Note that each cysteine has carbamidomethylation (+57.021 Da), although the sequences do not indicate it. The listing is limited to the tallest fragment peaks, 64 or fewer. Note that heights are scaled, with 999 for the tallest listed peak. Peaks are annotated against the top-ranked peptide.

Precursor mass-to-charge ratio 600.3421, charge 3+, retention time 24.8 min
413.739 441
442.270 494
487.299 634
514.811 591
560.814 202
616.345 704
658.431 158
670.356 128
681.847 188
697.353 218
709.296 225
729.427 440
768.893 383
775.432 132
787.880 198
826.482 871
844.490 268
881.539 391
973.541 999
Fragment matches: 413.739 is y7++; 487.299 is y4; 616.345 is y5; 658.431 is b6; 729.427 is y6; 826.482 is y7; 844.490 is b8; 973.541 is b9
Possible peptides: {"KIGVFIEGEPIEPSRK": "probable"}
Modified residues: none
Elemental formula: C82H135N21O24
Error: +3.1 ppm
Backbone bonds with an ion: 6 of 15

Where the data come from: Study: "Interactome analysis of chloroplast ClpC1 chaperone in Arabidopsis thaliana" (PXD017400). The material is from Arabidopsis thaliana. Sample conditions: material: rosette leaf, StrepTactin affinity eluate. Enzymatic digestion was performed using trypsin. The mass spectrometer was Q Exactive.